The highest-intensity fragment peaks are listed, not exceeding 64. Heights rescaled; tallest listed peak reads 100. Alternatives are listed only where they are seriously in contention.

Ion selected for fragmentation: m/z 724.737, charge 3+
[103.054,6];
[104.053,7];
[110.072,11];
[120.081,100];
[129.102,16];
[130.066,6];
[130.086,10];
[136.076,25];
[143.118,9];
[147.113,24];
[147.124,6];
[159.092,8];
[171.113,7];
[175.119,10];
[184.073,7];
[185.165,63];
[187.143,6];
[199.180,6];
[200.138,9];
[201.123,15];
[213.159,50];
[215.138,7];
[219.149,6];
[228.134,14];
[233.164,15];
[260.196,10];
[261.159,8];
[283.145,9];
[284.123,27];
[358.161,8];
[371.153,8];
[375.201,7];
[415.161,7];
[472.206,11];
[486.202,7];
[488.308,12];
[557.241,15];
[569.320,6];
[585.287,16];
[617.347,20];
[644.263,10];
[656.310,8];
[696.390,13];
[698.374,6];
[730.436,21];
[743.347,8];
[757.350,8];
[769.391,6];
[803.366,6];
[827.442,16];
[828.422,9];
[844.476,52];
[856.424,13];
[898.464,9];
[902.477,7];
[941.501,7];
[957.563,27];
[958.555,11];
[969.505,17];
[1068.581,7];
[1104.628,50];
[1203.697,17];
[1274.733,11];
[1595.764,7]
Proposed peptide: LVLSPADMAAVFINLEDLIK
Confidence: almost certain
Also possible: none
Modifications: none; Chemical formula: C100H166N22O29S; Calculated mass: 2171.1912 Da; Share of listed intensity explained: 76%; Taxon: Mus musculus; Observed mass: 2171.189 Da; Order not shown by the fragments: L1-V2, L3-D7
Fragment ions: 104.05 M immonium, 120.08 F immonium, 129.10 y(1)-18, 130.09 y(1)-17, 143.12 internal-AV-28, 147.11 y(1), 171.11 internal-AV, 185.17 a(2), 187.14 y(3)^2+, 200.14 internal-IN-28, 201.12 internal-LS, 213.16 b(2), 228.13 internal-IN, 233.16 internal-FI-28, 260.20 y(2), 261.16 internal-FI, 284.12 internal-PAD, 358.16 internal-LED, 371.15 internal-SPAD, 375.20 internal-FIN, 415.16 internal-PADM, 472.21 internal-NLED, 486.20 internal-PADMA, 488.31 y(4), 557.24 internal-PADMAA, 617.35 y(5), 696.39 b(7), 730.44 y(6), 827.44 b(8), 844.48 y(7), 898.46 b(9), 957.56 y(8), 969.51 b(10), 1068.58 b(11), 1104.63 y(9), 1203.70 y(10), 1274.73 y(11)

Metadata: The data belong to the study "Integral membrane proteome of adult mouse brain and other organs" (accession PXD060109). This sample is of Mus musculus origin. Conditions of this sample: genotype: wild type; material: spleen; extract: integral membrane fraction (carbonate-extracted); time: adult. The protein sample was treated with trypsin for digestion.